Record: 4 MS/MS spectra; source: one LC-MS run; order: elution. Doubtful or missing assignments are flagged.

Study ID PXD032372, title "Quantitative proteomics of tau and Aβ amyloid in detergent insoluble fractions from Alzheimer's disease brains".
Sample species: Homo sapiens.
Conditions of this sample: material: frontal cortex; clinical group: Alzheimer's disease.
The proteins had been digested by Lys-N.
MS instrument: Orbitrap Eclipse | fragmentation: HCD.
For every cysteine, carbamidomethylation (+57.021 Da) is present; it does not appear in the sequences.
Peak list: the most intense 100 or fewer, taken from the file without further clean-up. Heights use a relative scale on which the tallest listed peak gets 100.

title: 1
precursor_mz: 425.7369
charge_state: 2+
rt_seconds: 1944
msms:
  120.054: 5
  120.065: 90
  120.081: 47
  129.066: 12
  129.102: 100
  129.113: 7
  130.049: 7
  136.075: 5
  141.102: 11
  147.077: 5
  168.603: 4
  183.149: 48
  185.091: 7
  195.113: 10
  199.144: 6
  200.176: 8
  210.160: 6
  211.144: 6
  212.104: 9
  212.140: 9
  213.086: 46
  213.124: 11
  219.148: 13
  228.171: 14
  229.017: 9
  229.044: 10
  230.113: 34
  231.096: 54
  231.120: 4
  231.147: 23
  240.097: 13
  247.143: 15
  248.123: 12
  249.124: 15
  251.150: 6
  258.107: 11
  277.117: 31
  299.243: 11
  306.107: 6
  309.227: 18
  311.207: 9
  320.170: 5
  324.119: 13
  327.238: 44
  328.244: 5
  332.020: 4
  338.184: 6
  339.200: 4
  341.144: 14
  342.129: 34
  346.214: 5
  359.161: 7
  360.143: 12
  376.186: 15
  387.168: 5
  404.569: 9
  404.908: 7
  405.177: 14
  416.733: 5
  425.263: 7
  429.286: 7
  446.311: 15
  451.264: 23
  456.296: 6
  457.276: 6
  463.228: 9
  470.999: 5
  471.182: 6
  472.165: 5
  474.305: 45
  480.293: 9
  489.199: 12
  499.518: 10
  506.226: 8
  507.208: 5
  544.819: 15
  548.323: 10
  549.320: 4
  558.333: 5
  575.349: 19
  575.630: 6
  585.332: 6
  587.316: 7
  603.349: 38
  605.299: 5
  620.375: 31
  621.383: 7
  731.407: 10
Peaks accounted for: y1 120.07, imm(F) 120.08, a2 200.18, b2-H2O 210.16, b2-NH3 211.14, b2 228.17, y2-H2O 230.11, y2-NH3 231.10, y2 248.12, a3 299.24, b3-H2O 309.23, b3 327.24, b3 M+1 328.24, int. VVF 346.21, y3-NH3 360.14, int. VFE 376.19, int. FEQ-H2O 387.17, int. FEQ 405.18, parent-H2O²⁺ 416.73, a4 446.31, b4-H2O 456.30, b4-NH3 457.28, b4 474.31, y4-H2O 506.23, y4-NH3 507.21, b5-H2O 585.33, b5 603.35, b6 731.41
Candidates:
1) KVVFEQT	90%
Modified residues: none
Intensity explained: 41%
Bond coverage: 5 of 6
Species: Homo sapiens
Neutral mass: 849.459 Da

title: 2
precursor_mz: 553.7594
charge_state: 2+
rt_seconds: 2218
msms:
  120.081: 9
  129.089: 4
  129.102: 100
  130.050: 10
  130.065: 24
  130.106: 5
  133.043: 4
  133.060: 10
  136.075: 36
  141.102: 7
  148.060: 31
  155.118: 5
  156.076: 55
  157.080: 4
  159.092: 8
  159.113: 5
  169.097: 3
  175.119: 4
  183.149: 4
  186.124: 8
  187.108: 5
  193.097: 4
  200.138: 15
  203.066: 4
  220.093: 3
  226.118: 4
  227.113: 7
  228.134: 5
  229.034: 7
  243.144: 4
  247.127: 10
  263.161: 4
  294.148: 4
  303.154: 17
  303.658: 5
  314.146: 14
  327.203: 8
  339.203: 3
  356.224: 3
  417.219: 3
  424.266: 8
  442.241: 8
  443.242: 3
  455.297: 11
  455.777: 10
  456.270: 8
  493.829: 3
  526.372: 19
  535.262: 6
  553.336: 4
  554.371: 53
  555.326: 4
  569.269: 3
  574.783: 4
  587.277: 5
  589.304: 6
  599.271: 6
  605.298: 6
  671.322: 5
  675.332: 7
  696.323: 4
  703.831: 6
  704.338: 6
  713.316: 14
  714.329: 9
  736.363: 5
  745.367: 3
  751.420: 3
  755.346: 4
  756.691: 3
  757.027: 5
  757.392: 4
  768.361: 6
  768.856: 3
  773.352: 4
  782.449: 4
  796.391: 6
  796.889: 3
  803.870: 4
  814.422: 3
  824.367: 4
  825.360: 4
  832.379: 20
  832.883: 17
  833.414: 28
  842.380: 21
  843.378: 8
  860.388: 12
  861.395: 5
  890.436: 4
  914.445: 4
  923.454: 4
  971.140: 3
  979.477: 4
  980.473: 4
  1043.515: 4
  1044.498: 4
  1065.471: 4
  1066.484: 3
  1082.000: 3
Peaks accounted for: y1-H2O 130.05, y1 148.06, imm(W) 159.09, b2-NH3 226.12, b2 243.14, y2 247.13, b6-H2O 569.27, b6 587.28, b7-H2O 755.35, b7 773.35, b8-H2O 842.38, b8-H2O M+1 843.38, b8 860.39, b8 M+1 861.40
Candidates:
1) KNEGGTWSVE	90%
Modified residues: none
Intensity explained: 14%
Bond coverage: 5 of 9
Species: Homo sapiens
Neutral mass: 1105.504 Da

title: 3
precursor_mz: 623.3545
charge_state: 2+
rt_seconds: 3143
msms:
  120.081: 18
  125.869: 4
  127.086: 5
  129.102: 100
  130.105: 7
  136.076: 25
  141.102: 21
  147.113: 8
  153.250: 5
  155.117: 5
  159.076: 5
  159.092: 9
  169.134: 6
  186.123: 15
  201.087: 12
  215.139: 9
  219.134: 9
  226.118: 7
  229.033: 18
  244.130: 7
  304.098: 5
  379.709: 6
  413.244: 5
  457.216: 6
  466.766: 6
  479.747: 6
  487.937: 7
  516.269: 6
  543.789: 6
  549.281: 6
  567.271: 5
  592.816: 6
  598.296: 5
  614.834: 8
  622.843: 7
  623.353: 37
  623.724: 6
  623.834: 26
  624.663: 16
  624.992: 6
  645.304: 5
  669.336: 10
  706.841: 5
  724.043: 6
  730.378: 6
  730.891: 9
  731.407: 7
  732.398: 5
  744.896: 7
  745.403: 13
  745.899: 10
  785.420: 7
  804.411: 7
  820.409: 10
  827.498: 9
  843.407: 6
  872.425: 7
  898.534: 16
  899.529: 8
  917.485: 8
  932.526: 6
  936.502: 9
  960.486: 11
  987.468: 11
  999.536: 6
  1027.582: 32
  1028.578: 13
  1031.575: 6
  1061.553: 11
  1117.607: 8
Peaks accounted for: y2 219.13, parent-NH3²⁺ 614.83, parent²⁺ 623.35, y8 820.41, b8 827.50, b9 898.53, b10 1027.58, b10 M+1 1028.58, y11 1117.61
Candidates:
1) KLLATQTAAELS	85%
Modified residues: none
Intensity explained: 19%
Bond coverage: 5 of 11
Species: Homo sapiens
Neutral mass: 1244.694 Da

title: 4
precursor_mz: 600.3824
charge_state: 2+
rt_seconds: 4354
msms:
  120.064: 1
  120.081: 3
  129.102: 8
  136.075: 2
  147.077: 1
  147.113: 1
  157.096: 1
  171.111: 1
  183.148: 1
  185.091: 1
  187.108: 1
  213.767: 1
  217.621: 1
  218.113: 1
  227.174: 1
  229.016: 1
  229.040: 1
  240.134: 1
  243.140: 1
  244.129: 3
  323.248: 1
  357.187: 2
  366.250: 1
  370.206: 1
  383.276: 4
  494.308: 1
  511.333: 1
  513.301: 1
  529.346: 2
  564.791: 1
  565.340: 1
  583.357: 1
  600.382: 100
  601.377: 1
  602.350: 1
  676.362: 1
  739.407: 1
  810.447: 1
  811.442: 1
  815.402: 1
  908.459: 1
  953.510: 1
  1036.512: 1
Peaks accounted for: none made
Candidates: no peptide assigned
Neutral mass: 1198.750 Da